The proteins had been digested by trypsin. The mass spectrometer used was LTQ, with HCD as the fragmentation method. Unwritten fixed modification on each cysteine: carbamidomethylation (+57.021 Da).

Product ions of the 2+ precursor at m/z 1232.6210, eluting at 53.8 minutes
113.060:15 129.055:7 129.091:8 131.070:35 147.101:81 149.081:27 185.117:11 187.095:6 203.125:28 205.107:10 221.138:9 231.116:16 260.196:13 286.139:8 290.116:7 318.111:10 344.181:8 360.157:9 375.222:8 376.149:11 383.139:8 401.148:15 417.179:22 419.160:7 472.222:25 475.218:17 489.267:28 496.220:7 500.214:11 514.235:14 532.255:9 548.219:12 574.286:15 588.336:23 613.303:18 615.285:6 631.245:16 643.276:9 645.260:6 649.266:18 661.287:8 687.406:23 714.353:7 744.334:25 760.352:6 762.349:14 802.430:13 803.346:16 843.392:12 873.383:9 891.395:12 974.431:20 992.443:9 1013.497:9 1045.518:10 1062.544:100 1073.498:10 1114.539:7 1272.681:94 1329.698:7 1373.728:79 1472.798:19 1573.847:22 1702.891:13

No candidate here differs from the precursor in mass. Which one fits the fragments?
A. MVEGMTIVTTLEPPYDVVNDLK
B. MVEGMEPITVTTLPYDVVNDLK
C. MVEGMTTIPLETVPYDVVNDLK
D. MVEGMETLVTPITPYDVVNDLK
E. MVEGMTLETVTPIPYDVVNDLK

MVEGMTLETVTPIPYDVVNDLK, listed as E.

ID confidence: 0.99
Peak assignments:
- b2, 231.116
- y2, 260.196
- VEG internal, 286.139
- GMT internal, 290.116
- EGM internal, 318.111
- TLE internal, 344.181
- b3, 360.157
- y3, 375.222
- PYD internal, 376.149
- b4, 417.179
- EGMT internal, 419.160
- MTLE internal, 475.218
- y4, 489.267
- b5, 548.219
- PYDVV internal, 574.286
- y5, 588.336
- b6, 649.266
- y6, 687.406
- b7-H2O, 744.334
- b7, 762.349
- y7, 802.430
- b8-H2O, 873.383
- b8, 891.395
- b9-H2O, 974.431
- b9, 992.443
- y9-NH3, 1045.518
- y9, 1062.544
- b10-H2O, 1073.498
- y11, 1272.681
- y12, 1373.728
- y13, 1472.798
- y14, 1573.847
- y15, 1702.891